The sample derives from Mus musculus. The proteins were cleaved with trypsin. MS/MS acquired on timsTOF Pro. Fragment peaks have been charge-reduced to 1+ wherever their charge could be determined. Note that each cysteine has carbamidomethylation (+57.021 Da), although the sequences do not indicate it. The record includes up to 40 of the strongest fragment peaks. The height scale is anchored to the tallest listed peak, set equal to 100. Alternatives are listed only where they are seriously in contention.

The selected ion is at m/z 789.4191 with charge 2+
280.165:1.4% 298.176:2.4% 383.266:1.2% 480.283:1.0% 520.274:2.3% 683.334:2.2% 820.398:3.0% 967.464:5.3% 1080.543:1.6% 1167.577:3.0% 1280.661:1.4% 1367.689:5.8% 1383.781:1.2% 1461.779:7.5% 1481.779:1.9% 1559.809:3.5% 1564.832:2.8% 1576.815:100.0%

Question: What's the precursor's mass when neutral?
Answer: By the relation M = (m/z − 1.00728) × 2, M is 1576.824 Da.

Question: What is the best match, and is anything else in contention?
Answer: PLSISIFHYGTSQK (prob. 99%)

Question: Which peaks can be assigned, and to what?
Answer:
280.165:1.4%[b3-H2O+] 298.176:2.4%[b3+] 383.266:1.2%[unassigned] 480.283:1.0%[b5-H2O+] 520.274:2.3%[y5+] 683.334:2.2%[y6+] 820.398:3.0%[y7+] 967.464:5.3%[y8+] 1080.543:1.6%[y9+] 1167.577:3.0%[y10+] 1280.661:1.4%[y11+] 1367.689:5.8%[y12+] 1383.781:1.2%[unassigned] 1461.779:7.5%[unassigned] 1481.779:1.9%[unassigned] 1559.809:3.5%[unassigned] 1564.832:2.8%[unassigned] 1576.815:100.0%[unassigned]

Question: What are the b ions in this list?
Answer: b3.